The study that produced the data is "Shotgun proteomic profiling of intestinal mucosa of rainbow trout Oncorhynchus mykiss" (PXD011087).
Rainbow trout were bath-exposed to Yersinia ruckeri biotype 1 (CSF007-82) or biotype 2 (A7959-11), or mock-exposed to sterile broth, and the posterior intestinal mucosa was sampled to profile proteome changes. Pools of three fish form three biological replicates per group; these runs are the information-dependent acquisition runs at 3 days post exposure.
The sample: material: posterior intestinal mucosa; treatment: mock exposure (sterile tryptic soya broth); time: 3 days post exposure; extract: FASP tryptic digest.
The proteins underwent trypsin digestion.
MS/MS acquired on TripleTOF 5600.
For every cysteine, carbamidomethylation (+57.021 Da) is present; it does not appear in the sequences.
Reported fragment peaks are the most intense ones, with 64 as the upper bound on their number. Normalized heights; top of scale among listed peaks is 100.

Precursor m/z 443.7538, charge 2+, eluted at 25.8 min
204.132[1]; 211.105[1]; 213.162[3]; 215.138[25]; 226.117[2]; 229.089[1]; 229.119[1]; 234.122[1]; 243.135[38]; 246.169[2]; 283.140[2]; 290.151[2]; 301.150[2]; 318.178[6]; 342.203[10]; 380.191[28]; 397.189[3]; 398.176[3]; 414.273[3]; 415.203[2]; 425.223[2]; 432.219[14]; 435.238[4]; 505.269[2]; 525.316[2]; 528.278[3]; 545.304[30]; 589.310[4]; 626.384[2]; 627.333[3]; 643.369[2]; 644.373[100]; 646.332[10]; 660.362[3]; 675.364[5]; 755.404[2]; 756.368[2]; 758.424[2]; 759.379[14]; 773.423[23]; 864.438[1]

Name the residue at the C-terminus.
The residue is lysine (K).

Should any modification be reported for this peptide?
No, none to report.

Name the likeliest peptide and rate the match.
LEVINNGK
ID confidence: 99%

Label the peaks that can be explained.
- 204.13: y2+
- 213.16: int. VI
- 215.14: a2+
- 229.12: int. EV
- 243.14: b2+
- 301.15: y3-NH3+
- 318.18: y3+
- 342.20: b3+
- 432.22: y4+
- 435.24: precursor-NH3++
- 528.28: y5-NH3+
- 545.30: y5+
- 644.37: y6+
- 755.40: y7-H2O+
- 773.42: y7+

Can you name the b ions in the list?
b2 and b3.

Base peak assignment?
The peak at m/z 644.373 belongs to y6+, i.e. the last 6 residues (VINNGK), charge 1+.

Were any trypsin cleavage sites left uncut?
Zero.